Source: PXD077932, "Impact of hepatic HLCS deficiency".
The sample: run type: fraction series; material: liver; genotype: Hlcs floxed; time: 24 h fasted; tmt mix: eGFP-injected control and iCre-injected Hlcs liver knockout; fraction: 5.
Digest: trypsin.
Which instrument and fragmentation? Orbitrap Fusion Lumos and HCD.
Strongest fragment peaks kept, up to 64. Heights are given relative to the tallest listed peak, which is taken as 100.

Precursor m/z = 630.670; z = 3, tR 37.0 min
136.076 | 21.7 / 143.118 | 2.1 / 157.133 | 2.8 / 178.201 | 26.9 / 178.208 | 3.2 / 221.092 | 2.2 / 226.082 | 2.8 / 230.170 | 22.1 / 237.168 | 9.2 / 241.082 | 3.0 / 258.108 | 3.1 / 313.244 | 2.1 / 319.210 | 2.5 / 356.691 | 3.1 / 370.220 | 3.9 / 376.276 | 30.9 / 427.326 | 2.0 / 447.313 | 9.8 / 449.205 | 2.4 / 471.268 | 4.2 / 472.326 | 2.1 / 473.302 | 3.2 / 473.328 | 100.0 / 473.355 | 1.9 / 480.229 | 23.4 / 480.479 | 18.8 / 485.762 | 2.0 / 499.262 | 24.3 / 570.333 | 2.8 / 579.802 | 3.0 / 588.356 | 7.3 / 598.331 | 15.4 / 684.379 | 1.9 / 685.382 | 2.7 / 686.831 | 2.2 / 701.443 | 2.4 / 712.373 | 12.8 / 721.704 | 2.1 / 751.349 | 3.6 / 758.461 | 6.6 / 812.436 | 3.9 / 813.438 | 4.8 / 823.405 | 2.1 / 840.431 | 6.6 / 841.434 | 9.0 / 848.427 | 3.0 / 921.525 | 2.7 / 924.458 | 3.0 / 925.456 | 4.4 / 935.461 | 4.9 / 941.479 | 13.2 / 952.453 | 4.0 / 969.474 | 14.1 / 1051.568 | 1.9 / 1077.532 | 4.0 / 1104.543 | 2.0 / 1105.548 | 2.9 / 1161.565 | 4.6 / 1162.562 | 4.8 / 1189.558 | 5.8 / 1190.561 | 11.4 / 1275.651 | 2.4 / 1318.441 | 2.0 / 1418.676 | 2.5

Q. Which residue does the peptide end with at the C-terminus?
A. The residue is lysine (K).

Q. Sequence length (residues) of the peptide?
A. Number of residues: 15.

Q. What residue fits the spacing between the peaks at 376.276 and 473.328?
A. The distance between the peaks is 97.052, which fits the residue mass of proline (P), 97.053.

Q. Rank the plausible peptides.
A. {"RAAAEVNQEYGLDPK[+229.1629]": 0.99}

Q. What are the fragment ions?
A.
376.276	y1+
473.328	y2+
237.168	y2++
588.356	y3+
701.443	y4+
758.461	y5+
921.525	y6+
370.220	b4+
499.262	b5+
598.331	b6+
712.373	b7+
356.691	b7++
840.431	b8+
969.474	b9+
1189.558	b11+
1275.651	y9-NH3+
823.405	b8-NH3+
952.453	b9-NH3+
471.268	a5+
570.333	a6+
684.379	a7+
812.436	a8+
941.479	a9+
1161.565	a11+
221.092	YG internal
258.108	QE internal
449.205	YGLD internal
136.076	imm(Y)
230.170	whole tag
1162.562	a11+ isotope

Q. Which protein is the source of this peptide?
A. Fumarate hydratase, mitochondrial (Fh, P97807), residues 98 to 112.

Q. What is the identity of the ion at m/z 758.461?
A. mz=758.461; ion=y5+; description=the last 5 residues (GLDPK), charge 1+

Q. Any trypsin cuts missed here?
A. 1 (after R1).